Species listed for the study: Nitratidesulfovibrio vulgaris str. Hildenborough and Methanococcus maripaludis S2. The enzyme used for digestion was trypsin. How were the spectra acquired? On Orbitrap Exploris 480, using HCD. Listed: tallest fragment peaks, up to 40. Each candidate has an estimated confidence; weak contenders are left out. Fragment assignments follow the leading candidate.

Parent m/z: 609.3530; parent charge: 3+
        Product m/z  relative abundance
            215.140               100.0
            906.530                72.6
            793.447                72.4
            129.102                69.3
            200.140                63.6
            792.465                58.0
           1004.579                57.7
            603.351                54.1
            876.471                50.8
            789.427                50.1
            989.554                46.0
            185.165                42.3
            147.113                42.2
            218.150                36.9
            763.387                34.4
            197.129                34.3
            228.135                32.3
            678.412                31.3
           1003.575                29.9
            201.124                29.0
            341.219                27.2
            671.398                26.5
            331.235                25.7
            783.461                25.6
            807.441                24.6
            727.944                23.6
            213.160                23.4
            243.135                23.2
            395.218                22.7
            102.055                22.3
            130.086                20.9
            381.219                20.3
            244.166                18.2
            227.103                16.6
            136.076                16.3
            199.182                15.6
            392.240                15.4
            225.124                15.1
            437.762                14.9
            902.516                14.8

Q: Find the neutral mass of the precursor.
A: It comes to 1825.037 Da, via (m/z − 1.00728) × 3.

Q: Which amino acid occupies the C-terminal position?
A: Lysine, symbol K.

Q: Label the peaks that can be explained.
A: [(102.055, "a1"), (129.102, "y1-H2O"), (130.086, "y1-NH3"), (147.113, "y1"), (200.140, "y2-H2O"), (201.124, "y2-NH3"), (215.140, "a2"), (218.150, "y2"), (225.124, "b2-H2O"), (243.135, "b2"), (331.235, "y3"), (395.218, "b7-H2O^2+"), (603.351, "p-H2O^3+"), (671.398, "y12^2+"), (678.412, "y6"), (727.944, "y13^2+"), (783.461, "y14-H2O^2+"), (789.427, "b7-H2O"), (792.465, "y14^2+"), (793.447, "y7"), (807.441, "b7"), (902.516, "b8-H2O"), (906.530, "y8")]

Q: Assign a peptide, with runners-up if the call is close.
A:
#1 EIELKGHIIDSFILAK, 99%

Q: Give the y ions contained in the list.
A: y1, y2, y3, y6, y7, y8, y12, y13 and y14.

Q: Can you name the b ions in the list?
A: b2 and b7.

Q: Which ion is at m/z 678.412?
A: That peak, m/z 678.412, is y6: the last 6 residues (SFILAK), charge 1+.

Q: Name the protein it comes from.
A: Ornithine cyclodeaminase (MMP1218, Q6LXX7, Methanococcus maripaludis), residues 5 to 20.